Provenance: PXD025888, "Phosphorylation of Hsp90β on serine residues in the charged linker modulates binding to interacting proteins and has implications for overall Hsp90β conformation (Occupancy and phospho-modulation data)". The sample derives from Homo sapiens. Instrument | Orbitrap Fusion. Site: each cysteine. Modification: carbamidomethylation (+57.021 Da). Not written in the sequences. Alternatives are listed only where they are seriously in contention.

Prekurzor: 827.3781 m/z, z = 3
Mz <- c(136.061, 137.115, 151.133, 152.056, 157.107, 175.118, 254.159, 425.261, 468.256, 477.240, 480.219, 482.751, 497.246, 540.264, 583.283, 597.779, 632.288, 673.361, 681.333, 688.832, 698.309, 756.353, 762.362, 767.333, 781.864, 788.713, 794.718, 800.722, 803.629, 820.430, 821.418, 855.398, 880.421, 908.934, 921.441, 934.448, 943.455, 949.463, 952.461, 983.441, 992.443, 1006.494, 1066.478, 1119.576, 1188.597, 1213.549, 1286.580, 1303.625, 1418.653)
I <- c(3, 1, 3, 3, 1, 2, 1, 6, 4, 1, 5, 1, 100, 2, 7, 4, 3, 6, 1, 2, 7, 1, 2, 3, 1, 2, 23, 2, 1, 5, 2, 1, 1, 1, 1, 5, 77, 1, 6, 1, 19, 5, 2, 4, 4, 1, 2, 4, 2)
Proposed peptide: RGAPDPRVDDDS[Phospho]LGEFPVTNSR, firm, 99%
Chemical formula: C100H159N32O40P | Theoretical neutral mass: 2479.1129 Da | Precursor error: -0.2 ppm
Assigned peaks: 497.246 [b5] | 943.455 [y17-H3PO4++] | 794.718 [precursor-H3PO4+++] | 992.443 [y17++] | 583.283 [internal PRVDD] | 698.309 [internal PRVDDD] | 673.361 [y6] | 820.430 [y7] | 480.219 [b5-NH3] | 1006.494 [y9] | 1188.597 [y11-H3PO4] | 468.256 [internal DPRV] | 597.779 [b11++] | 1119.576 [y10] | 1303.625 [y12-H3PO4] | 632.288 [b12-H3PO4++] | 540.264 [b10++] | 688.832 [b13-H3PO4++] | 1418.653 [y13-H3PO4] | 175.118 [y1] | 1286.580 [y11] | 477.240 [y4] | 983.441 [y17-H2O++] | 855.398 [b16-H3PO4++] | 482.751 [b9++] | 781.864 [b15-H3PO4++] | 254.159 [internal PR] | 157.107 [y1-H2O]